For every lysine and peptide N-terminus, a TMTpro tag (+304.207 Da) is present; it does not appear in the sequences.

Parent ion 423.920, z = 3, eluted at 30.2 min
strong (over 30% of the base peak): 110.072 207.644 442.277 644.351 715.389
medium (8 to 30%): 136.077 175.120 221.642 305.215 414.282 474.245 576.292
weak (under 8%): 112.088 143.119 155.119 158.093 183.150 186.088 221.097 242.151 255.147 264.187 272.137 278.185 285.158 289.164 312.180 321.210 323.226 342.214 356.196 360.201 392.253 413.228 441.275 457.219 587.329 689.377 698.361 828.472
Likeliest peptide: HIAGLNANR, probability 0.99
Share of listed intensity explained: 75%
Backbone bonds with an ion: 8 of 8
Neutral mass: 1268.738 Da
Annotated peaks:
175.12  y1 +R
289.16  y2 +N
360.20  y3 +A
474.25  y4 +N
587.33  y5 +L
644.35  y6 +G
715.39  y7 +A
828.47  y8 +I
442.28  b1 +H
221.64  b1++
278.19  b2++ +I
342.21  b4++ +AG
158.09  y1-NH3
272.14  y2-NH3
457.22  y4-NH3
698.36  y7-NH3
414.28  a1
186.09  int NA
242.15  int IAG
285.16  int GLN
356.20  int AGLN
110.07  immonium H
112.09  immonium R-NH3
305.22  cleaved tag

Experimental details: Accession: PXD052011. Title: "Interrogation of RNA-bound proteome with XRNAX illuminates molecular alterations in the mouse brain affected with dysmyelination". Sample origin: Mus musculus. Recorded for this sample: material: whole brain. The protease here was trypsin. Fragmentation: HCD; instrument: Q Exactive HF-X.